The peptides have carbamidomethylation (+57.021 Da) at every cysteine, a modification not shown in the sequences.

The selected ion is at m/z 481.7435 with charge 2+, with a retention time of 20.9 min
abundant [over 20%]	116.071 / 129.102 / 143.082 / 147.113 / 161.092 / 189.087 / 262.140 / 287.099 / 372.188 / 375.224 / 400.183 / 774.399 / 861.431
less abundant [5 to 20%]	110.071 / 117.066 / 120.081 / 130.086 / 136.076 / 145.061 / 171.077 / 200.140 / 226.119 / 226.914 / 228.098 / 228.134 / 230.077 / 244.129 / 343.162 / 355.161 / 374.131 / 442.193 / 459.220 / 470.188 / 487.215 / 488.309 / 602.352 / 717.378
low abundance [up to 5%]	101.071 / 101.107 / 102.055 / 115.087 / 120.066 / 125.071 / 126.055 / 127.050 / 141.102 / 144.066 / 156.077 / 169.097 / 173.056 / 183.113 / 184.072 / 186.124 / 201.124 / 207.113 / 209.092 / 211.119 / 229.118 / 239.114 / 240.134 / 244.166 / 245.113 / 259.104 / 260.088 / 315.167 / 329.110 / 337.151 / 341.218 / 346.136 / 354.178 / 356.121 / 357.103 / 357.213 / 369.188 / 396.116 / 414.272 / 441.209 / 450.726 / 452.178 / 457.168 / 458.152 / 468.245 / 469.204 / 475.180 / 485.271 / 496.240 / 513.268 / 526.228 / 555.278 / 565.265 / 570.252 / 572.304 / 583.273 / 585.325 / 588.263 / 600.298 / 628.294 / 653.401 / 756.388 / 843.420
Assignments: y1 at 147.113; y2 at 262.140; y3 at 375.224; y4 at 488.309; y5 at 602.352; y6 at 717.378; y7 at 774.399; y8 at 861.431; b2 at 189.087; b5 at 475.180; b6 at 588.263; y1-H2O at 129.102; y1-NH3 at 130.086; y2-H2O at 244.129; y2-NH3 at 245.113; y3-H2O at 357.213; y5-NH3 at 585.325; y7-H2O at 756.388; y8-H2O at 843.420; b2-H2O at 171.077; b3-H2O at 228.098; b5-H2O at 457.168; b5-NH3 at 458.152; b6-H2O at 570.252; a2 at 161.092; int(SG-CO) at 117.066; int(SG-H2O) at 127.050; int(SG) at 145.061; int(GD) at 173.056; int(NI-CO) at 200.140; int(ID-CO) at 201.124; int(NI) at 228.134; int(ID) at 229.118; int(DN) at 230.077; int(SGD) at 260.088; int(GDN) at 287.099; int(NII) at 341.218; int(DNI) at 343.162; int(SGDN) at 374.131; int(GDNI) at 400.183; immonium K at 101.107
Rank 1: TSGDNIIDK
Conf.: very strong, 99%
Mods: none | Bond coverage: 8 of 8 | Measured neutral mass: 961.472 Da | Order taken from the database: none

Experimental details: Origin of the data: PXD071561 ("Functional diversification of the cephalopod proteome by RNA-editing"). Sample from Doryteuthis pealeii. The study examines how extensive ADAR-mediated RNA editing in the squid Doryteuthis pealeii diversifies its proteome. Recoded peptides were measured by quantitative proteomics, together with acetylation, ADP-ribosylation and ubiquitin enrichments and matching abundance runs, to assess effects on protein stability, localization, modifications and activity. The protease used was trypsin. Tandem mass spectra were obtained on Orbitrap Exploris 480 by means of HCD fragmentation.